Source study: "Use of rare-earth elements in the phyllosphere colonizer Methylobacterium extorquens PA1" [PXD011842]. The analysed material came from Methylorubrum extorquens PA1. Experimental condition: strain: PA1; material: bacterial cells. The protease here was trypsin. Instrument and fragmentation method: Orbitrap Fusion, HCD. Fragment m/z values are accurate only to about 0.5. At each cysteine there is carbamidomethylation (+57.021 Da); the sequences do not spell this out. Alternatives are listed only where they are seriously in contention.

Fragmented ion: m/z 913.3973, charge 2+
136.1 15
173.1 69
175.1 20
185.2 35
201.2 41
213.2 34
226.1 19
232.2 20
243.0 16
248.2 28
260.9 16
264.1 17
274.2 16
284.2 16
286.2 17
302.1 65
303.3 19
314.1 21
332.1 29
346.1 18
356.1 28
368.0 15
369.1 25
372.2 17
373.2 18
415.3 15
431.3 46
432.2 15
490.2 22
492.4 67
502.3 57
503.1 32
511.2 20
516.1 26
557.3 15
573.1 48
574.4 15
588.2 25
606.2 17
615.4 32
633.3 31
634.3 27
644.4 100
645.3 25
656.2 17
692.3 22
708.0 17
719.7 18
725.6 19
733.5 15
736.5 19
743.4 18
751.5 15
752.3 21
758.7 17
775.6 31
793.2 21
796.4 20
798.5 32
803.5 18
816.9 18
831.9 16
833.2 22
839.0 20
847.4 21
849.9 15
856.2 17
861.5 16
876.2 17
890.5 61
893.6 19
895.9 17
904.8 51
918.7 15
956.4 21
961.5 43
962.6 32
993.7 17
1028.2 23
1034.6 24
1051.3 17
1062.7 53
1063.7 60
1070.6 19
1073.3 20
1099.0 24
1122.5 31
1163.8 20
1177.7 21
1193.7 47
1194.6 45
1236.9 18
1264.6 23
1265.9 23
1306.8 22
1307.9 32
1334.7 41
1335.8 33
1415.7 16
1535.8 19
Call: TAEMEAMTADMAAAQAGR
Estimated confidence: 99%
Elemental formula: C71H120N22O28S3; Intensity explained: 37%; Cleavages seen: 14 of 17; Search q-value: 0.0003; Taxon: Methylorubrum extorquens; Neutral mass: 1824.780 Da; Order not fixed by the main ion series: T1-A2, M4-E5, Q15-A16
Peak annotations:
173.1,b2
175.1,y1
232.2,y2
274.2,a3
284.2,b3-18
286.2,y3-17
302.1,b3
415.3,b4-18
431.3,y4
432.2,y4 iso1
502.3,y5
573.1,y6
615.4,b6-18
633.3,b6
644.4,y7
645.3,y7 iso1
736.5,a7
775.6,y8
847.4,b8-18
890.5,y9
904.8,parent-18^2
961.5,y10
962.6,y10 iso1
1051.3,b10
1062.7,y11
1193.7,y12
1264.6,y13